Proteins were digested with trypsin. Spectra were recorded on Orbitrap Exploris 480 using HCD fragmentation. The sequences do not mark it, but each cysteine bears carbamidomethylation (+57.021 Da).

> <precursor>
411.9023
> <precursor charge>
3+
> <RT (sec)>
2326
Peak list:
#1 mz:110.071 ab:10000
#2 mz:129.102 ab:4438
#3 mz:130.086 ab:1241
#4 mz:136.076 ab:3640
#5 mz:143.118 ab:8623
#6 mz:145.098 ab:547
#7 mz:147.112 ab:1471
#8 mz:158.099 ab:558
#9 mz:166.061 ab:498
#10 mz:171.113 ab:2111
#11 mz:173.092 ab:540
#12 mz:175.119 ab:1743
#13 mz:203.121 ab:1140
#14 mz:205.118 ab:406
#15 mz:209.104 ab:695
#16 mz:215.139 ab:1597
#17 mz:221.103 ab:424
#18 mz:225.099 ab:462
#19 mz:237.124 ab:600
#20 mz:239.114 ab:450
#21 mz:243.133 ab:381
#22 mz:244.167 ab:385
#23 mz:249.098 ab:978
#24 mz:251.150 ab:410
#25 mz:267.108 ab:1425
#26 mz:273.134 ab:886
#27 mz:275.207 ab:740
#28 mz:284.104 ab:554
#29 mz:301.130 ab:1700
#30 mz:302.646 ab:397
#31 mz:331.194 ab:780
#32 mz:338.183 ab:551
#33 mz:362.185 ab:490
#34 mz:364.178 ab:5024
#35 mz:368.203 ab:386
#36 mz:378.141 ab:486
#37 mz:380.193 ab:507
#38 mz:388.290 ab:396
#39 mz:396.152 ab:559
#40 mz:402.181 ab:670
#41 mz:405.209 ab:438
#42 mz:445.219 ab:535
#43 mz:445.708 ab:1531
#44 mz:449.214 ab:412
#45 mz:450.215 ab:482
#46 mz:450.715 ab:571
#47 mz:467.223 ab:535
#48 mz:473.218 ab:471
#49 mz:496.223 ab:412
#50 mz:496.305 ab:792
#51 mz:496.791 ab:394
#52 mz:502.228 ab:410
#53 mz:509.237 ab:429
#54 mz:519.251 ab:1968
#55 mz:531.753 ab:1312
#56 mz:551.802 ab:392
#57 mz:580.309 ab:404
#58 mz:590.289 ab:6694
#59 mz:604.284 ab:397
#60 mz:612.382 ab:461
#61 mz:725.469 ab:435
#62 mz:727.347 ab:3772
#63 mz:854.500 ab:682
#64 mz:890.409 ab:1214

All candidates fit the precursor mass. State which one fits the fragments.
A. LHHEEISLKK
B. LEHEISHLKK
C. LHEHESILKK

B - LEHEISHLKK.

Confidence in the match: secure, 99%
Ions assigned:
* 110.071 = immonium H
* 129.102 = y1-H2O
* 130.086 = y1-NH3
* 147.112 = y1
* 215.139 = a2
* 243.133 = b2
* 275.207 = y2
* 331.194 = y8+++
* 338.183 = ISH internal
* 362.185 = b3-H2O
* 378.141 = EHE-H2O internal
* 380.193 = b3
* 388.290 = y3
* 396.152 = EHE internal
* 467.223 = HEIS internal
* 509.237 = b4
* 551.802 = y9-H2O++
* 612.382 = y5
* 725.469 = y6
* 854.500 = y7
Likely co-fragmented peptide: AVATYHANTER (3+), giving b2 171.113, y1 175.119, y3 405.209, y4 519.251, y5 590.289, y6 727.347, y7 890.409